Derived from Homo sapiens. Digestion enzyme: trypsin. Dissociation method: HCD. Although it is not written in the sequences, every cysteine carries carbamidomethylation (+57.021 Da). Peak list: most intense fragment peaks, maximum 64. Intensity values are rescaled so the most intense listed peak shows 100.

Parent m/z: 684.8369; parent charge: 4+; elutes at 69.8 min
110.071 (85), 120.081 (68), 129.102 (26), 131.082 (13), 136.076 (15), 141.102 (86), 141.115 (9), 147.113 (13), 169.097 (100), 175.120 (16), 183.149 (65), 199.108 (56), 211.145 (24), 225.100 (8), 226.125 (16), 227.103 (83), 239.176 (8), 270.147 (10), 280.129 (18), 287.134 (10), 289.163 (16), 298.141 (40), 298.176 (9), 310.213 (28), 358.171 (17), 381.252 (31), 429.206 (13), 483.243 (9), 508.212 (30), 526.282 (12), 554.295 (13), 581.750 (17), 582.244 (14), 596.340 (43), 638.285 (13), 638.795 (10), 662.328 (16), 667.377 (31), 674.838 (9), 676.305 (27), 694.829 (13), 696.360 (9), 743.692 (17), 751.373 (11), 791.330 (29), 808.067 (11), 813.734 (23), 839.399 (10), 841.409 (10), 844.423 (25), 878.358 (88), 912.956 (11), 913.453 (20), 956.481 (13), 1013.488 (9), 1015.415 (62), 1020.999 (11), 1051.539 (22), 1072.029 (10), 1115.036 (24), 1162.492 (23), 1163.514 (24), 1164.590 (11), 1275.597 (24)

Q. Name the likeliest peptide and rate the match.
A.
1) APEPISTQ(deam)SHSVLILFHSDNSGENR - 0.95

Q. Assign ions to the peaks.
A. 110.071 [immonium H]; 120.081 [immonium F]; 141.102 [a2]; 169.097 [b2]; 175.120 [y1]; 183.149 [internal-PI-28]; 199.108 [internal-PE-28]; 211.145 [internal-PI]; 225.100 [internal-SH]; 227.103 [internal-PE]; 270.147 [a3]; 280.129 [b3-18]; 289.163 [y2]; 298.141 [b3]; 298.176 [internal-PIS]; 508.212 [y9(2+)]; 581.750 [y10(2+)]; 638.285 [y11(2+)]; 674.838 [b13(2+)]; 676.305 [y6]; 694.829 [y12(2+)]; 696.360 [b7]; 743.692 [y20(3+)]; 751.373 [y13(2+)]; 791.330 [y7]; 813.734 [y22(3+)]; 844.423 [y15(2+)]; 878.358 [y8]; 912.956 [y16(2+)]; 913.453 [y16(2+) M+1]; 956.481 [y17(2+)]; 1015.415 [y9]; 1020.999 [y18(2+)]; 1115.036 [y20(2+)]; 1162.492 [y10]; 1275.597 [y23-18(2+)]

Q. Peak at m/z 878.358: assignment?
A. m/z 878.358 corresponds to y8, i.e. the last 8 residues (SDNSGENR), charge 1+.

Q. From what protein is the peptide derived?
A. Mannan-binding lectin serine protease 1 (MASP1, P48740), residues 264 to 288.

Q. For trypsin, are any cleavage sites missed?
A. The peptide contains none.

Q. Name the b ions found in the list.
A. b2, b3, b7 and b13.